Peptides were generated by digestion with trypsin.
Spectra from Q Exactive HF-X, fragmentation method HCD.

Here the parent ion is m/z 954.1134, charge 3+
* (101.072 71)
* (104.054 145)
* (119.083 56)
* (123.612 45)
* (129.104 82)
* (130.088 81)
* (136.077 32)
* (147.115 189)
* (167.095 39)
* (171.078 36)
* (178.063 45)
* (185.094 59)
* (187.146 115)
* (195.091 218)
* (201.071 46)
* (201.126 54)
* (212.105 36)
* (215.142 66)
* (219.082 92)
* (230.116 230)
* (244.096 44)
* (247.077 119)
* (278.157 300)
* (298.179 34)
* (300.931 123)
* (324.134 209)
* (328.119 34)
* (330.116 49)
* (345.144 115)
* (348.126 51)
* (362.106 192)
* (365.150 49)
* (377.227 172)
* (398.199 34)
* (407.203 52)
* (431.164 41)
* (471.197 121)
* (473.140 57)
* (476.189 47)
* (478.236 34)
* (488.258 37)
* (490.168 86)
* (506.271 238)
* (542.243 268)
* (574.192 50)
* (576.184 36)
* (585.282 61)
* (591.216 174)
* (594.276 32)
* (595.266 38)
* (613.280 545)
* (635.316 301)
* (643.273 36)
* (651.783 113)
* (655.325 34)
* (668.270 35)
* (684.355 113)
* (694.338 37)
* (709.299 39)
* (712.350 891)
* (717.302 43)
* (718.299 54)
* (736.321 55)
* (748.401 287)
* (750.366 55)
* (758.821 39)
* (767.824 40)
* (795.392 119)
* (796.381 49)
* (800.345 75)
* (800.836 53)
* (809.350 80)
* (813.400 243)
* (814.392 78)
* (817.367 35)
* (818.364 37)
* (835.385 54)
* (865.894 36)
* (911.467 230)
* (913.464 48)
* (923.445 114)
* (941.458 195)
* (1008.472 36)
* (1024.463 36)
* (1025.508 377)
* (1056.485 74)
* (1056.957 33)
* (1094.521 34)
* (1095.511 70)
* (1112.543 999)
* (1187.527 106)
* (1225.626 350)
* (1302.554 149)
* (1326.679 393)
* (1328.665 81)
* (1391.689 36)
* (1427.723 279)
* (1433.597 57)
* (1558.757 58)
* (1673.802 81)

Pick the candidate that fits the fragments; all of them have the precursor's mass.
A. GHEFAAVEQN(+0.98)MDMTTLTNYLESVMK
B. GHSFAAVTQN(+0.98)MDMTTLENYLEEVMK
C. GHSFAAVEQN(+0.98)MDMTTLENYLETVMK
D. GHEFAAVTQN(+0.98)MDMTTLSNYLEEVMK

The peptide is GHEFAAVTQN(+0.98)MDMTTLSNYLEEVMK (D). b and y ion matches: 9 for A, 10 for B, 4 for C and 31 for D.

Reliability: 0.99
Ion assignments: 1112.543 y9, 712.350 b7, 613.280 b6, 1326.679 y11, 1025.508 y8, 1225.626 y10, 635.316 y5, 278.157 y2, 748.401 y6, 1427.723 y12, 542.243 b5, 813.400 b8, 506.271 y4, 911.467 y7, 230.116 int TQ, 195.091 b2, 324.134 b3, 941.458 b9, 362.106 int N(+0.98)MD, 147.115 y1, 377.227 y3, 1302.554 b12, 104.054 imm. M, 795.392 b8-H2O, 247.077 int N(+0.98)M, 187.146 int TL-CO, 345.144 int TQN(+0.98), 923.445 b9-H2O, 684.355 a7, 651.783 b12 2+, 1187.527 b11, 219.082 int N(+0.98)M-CO, 490.168 int QN(+0.98)MD, 129.104 y1-H2O, 130.088 y1-NH3, 1673.802 y14, 809.350 b15-H2O 2+, 1056.485 b10, 101.072 imm. Q, 1095.511 y9-NH3, 215.142 int TL, 585.282 a6, 1558.757 y13, 1433.597 b13, 201.126 int VT, 407.203 b8 2+, 348.126 int DMT, 330.116 int DMT-H2O, 365.150 int SNY, 913.464 a9, 476.189 int TQN(+0.98)M, 244.096 int QN(+0.98), 717.302 b13 2+, 767.824 b14 2+, 167.095 a2, 758.821 b14-H2O 2+, 595.266 b6-H2O, 694.338 b7-H2O, 488.258 y4-H2O, 865.894 b16-H2O 2+, 1024.463 y17 2+, 1008.472 y8-NH3, 643.273 b12-NH3 2+, 212.105 int TQ-H2O, 1094.521 y9-H2O, 478.236 int LSNY, 398.199 b8-H2O 2+, 655.325 y11-NH3 2+, 1056.957 b19 2+, 136.077 imm. Y